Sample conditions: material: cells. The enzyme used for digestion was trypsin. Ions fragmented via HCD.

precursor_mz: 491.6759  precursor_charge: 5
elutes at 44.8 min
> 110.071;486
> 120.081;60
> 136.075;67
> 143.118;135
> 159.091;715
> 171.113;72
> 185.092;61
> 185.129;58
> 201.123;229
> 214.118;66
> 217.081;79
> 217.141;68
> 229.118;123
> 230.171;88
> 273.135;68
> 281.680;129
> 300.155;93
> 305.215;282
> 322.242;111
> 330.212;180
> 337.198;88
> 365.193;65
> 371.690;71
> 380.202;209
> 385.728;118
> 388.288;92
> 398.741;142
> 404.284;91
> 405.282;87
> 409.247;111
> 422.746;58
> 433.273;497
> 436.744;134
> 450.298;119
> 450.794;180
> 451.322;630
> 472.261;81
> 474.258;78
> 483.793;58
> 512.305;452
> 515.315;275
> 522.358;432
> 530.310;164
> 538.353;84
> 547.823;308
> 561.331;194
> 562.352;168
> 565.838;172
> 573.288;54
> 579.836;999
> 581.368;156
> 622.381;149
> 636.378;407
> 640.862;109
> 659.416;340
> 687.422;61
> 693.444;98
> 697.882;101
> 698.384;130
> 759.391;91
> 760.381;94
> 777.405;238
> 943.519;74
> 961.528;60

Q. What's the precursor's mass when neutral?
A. The m/z less the proton mass (1.00728), all multiplied by 5, is 2453.343 Da.

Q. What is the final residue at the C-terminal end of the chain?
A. K = lysine.

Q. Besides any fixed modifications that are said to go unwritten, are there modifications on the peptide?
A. Yes - a TMTpro tag on the N-terminus and a TMTpro tag on K17.

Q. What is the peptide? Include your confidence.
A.
1. [TMTpro]-QQTDIAVNWAGGLHHAK[TMTpro] [0.99]

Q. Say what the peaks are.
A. 110.07 is immonium H, 143.12 is internal AV-CO, 159.09 is immonium W, 171.11 is internal AV, 185.13 is internal IA, 201.12 is internal DI-CO, 214.12 is internal VN, 217.08 is internal TD, 229.12 is internal DI, 300.16 is internal DIA, 305.22 is whole tag, 330.21 is y3++, 365.19 is internal GGLH, 398.74 is y4++, 405.28 is a1+, 433.27 is b1+, 451.32 is y1+, 483.79 is y6++, 512.31 is y7++, 522.36 is y2+, 547.82 is y8++, 561.33 is b2+, 640.86 is y9++, 659.42 is y3+, 697.88 is y10++, 698.38 is y10++ M+1, 759.39 is b4-H2O+, 760.38 is b4-NH3+, 777.41 is b4+, 943.52 is b6-H2O+, 961.53 is b6+